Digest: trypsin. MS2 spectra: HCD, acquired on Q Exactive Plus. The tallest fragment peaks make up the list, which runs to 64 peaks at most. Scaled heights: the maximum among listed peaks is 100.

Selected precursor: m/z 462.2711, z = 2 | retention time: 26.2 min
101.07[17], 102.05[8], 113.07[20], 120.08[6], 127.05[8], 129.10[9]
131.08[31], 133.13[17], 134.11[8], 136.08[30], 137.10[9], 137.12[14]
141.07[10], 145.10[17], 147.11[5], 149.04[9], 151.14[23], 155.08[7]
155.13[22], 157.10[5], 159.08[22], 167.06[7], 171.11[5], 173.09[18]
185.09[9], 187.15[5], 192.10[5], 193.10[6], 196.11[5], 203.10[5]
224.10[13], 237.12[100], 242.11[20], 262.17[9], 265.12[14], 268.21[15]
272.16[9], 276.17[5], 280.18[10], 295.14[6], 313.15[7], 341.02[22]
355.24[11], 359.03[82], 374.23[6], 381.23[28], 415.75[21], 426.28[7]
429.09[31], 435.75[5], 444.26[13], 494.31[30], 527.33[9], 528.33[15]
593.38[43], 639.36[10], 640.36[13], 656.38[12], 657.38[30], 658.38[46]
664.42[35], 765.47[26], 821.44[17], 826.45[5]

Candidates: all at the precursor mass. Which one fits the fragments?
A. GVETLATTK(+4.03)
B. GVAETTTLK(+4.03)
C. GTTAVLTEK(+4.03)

Candidate C, GTTAVLTEK(+4.03). Tally of matched b and y ions: 2 for A, 2 for B and 8 for C.

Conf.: 0.99
Peak labels: 102.05 (E immonium), 131.08 (a2), 133.13 (y1-H2O), 134.11 (y1-NH3), 141.07 (b2-H2O), 151.14 (y1), 159.08 (b2), 242.11 (b3-H2O), 262.17 (y2-H2O), 272.16 (int TAV), 280.18 (y2), 313.15 (b4-H2O), 374.23 (y7-H2O^2), 381.23 (y3), 494.31 (y4), 593.38 (y5), 664.42 (y6), 765.47 (y7)